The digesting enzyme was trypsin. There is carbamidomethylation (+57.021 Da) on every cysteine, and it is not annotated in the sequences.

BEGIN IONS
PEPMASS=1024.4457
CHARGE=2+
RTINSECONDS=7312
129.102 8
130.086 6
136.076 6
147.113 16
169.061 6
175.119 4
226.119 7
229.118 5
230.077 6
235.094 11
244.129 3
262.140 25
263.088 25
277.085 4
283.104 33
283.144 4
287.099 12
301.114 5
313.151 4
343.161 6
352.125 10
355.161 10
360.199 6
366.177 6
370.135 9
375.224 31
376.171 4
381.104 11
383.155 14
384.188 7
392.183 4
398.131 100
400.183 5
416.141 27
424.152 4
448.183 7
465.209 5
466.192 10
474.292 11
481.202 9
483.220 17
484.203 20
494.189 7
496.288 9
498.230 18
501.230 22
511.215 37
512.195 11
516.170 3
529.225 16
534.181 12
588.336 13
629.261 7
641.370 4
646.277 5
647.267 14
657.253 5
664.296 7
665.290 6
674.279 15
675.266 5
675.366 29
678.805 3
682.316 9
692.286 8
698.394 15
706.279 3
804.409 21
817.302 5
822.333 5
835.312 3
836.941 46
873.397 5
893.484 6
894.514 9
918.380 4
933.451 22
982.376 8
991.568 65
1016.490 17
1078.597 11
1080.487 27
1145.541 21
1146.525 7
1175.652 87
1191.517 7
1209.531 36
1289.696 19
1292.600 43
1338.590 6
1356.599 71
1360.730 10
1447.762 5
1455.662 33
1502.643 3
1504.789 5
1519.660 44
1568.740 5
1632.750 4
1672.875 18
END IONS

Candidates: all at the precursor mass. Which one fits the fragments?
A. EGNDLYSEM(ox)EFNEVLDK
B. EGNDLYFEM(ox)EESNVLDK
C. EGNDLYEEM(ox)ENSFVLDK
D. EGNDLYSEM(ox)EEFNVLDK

The answer is B.

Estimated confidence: almost certain
Marked peaks: 398.131 is b4-H2O; 1356.599 is y11; 1519.660 is y12; 1292.600 is y11-CH4SO; 511.215 is b5-H2O; 1209.531 is y10; 1455.662 is y12-CH4SO; 283.104 is b3-H2O; 375.224 is y3; 675.366 is y6; 1080.487 is y9; 416.141 is b4; 262.140 is y2; 933.451 is y8; 501.230 is a5; 804.409 is y7; 1016.490 is y9-CH4SO; 147.113 is y1; 529.225 is b5; 674.279 is b6-H2O; 588.336 is y5; 287.099 is int. GND; 474.292 is y4; 512.195 is b5-NH3; 692.286 is b6; 129.102 is y1-H2O; 1191.517 is y10-H2O; 664.296 is a6; 136.076 is Y immonium; 343.161 is int. NDL; 169.061 is b2-H2O; 1338.590 is y11-H2O; 230.077 is int. ND; 130.086 is y1-NH3; 675.266 is b6-NH3; 301.114 is b3; 1568.740 is y13-CH4SO; 229.118 is int. DL; 400.183 is int. GNDL; 822.333 is b7-NH3; 1632.750 is y13; 277.085 is int. EM(ox); 392.183 is int. DLY; 424.152 is int. FEM(ox); 244.129 is y2-H2O; 1502.643 is y12-NH3; 678.805 is y11++
Likely co-fragmented peptide: MMIPAGSANPSPPVGPALGQR, charge 2, m/z 1024.53; its peaks: 175.119 is y1; 263.088 is b2; 360.199 is y3; 376.171 is b3; 641.370 is y6; 698.394 is y7; 873.397 is b9; 894.514 is y9; 991.568 is y10; 1078.597 is y11; 1175.652 is y12; 1289.696 is y13; 1360.730 is y14; 1447.762 is y15; 1504.789 is y16; 1672.875 is y18